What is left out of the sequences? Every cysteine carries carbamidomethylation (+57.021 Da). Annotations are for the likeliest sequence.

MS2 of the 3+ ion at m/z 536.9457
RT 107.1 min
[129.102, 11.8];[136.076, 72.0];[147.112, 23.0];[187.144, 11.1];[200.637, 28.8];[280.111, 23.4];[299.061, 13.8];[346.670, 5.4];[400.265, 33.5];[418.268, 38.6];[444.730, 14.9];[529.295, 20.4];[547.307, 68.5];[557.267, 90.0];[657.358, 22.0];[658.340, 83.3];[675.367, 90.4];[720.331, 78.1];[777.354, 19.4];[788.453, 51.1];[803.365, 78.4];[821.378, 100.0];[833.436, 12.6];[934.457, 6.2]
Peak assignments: y1-18 129.102 | imm Y 136.076 | y1 147.112 | y4 418.268 | y5-18 529.295 | y5 547.307 | b5 557.267 | y6-18 657.358 | y6-17 658.340 | y6 675.367 | b6 720.331 | y7 788.453 | b7-18 803.365 | b7 821.378 | b8 934.457
First choice: DARVDYTLQEGTLK
How sure: more likely than not, 75%
Close rivals: DARVDYTIQEGTLK, less likely, 25%
Mass alone cannot separate the I and L versions.

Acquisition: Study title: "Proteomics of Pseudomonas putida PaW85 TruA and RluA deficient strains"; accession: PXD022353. The biological source of the sample is Pseudomonas putida KT2440. Digestion protease: trypsin. Acquisition was done on LTQ Orbitrap XL.